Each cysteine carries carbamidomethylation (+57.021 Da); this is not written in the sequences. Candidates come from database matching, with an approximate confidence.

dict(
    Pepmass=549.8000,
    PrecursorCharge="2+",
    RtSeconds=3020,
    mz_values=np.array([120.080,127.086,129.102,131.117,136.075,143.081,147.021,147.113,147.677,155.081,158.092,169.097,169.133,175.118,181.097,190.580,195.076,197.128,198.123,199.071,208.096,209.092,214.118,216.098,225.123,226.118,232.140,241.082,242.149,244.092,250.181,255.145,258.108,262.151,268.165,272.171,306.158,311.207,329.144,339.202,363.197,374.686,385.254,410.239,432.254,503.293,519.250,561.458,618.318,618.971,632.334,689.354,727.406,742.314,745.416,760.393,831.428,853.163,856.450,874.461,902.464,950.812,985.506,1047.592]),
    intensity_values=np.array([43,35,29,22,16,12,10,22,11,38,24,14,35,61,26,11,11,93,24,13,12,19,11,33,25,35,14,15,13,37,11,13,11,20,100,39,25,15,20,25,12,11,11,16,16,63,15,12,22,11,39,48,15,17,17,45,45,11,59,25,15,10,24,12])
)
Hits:
* (+26.02)-LGAAAADAVTGR, probability 0.85
PTMs: an acetaldehyde adduct on the N-terminus
Cleavages seen: 9 of 11
Source protein: Serine/threonine-protein kinase WNK1 (WNK1, Q9H4A3)
Taxon: Homo sapiens
Observed mass: 1097.585 Da
Fragment annotation: 175.12 [y1], 232.14 [y2], 432.25 [y4], 503.29 [y5], 618.32 [y6], 689.35 [y7], 760.39 [y8], 831.43 [y9], 902.46 [y10], 197.13 [b2], 268.17 [b3], 339.20 [b4], 410.24 [b5], 158.09 [y1-NH3], 169.13 [a2], 311.21 [a4], 214.12 [int AAA], 258.11 [int AAD], 329.14 [int AAAD]

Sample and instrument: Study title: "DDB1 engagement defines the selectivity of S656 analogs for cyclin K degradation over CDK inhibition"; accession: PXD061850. The sample analysed here came from Homo sapiens. Sample conditions: strain: OCI-AML5; material: cells. Protease: trypsin. MS2 spectra: HCD, acquired on Q Exactive HF.